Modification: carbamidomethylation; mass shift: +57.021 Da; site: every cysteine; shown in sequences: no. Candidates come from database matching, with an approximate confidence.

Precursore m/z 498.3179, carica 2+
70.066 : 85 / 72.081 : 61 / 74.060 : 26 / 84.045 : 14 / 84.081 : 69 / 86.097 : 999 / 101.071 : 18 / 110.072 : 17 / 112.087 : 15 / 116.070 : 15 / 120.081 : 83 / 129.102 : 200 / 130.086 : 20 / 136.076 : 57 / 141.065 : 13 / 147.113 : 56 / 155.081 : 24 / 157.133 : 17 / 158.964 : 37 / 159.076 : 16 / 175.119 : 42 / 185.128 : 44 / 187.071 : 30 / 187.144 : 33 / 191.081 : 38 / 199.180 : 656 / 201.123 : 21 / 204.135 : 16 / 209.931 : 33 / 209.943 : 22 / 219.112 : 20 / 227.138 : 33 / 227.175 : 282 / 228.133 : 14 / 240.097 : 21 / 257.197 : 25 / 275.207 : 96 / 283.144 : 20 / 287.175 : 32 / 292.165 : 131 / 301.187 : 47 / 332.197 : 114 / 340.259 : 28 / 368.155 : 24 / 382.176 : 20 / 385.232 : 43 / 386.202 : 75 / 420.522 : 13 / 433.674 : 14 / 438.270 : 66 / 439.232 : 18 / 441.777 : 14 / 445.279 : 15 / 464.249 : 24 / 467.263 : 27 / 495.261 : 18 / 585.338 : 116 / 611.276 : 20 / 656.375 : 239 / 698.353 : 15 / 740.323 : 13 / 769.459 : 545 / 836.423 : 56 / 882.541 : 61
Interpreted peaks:
- y1 +K, 147.113
- y2 +K, 275.207
- y3 +Y, 438.270
- y4 +F, 585.338
- y5 +A, 656.375
- y6 +I, 769.459
- y6^2, 385.232
- y7 +I, 882.541
- y7^2, 441.777
- b2 +LI, 227.175
- b3 +I, 340.259
- y1-H2O, 129.102
- y1-NH3, 130.086
- y2-H2O, 257.197
- a2, 199.180
- int(IA-CO), 157.133
- int(IA), 185.128
- int(AF), 219.112
- int(YK), 292.165
- int(IAF), 332.197
- int(AFY), 382.176
- int(FYK), 439.232
- int(IIAF), 445.279
- int(IAFY), 495.261
- imm K-NH3, 84.081
- imm L/I, 86.097
- imm F, 120.081
- imm Y, 136.076
Peptide: LIIAFYKK
Assignment confidence: near certain, 99%
Molecular formula: C51H82N10O10
Theoretical neutral mass: 994.6215 Da
Precursor error: -0.3 ppm
Bond coverage: 7 of 7
Source protein: Putative subtilase family protein (NCAV_0189, A0A2K5AP55)
Protein positions: 1134-1141
Order not fixed by the main ion series: none

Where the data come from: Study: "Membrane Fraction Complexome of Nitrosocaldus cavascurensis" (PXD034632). The material is from Candidatus Nitrosocaldus cavascurensis. Experimental condition: material: cell membrane fraction; medium: freshwater medium with 1 mM ammonium chloride and 1 mM pyruvate; setting: bioreactor batch culture at 68 °C, pH 7.0; extract: n-dodecyl-beta-D-maltoside solubilized membrane proteins, blue-native PAGE gel bands. Digested with trypsin. MS instrument: Q Exactive HF. The software merged each recognised isotope cluster into one peak at charge 1.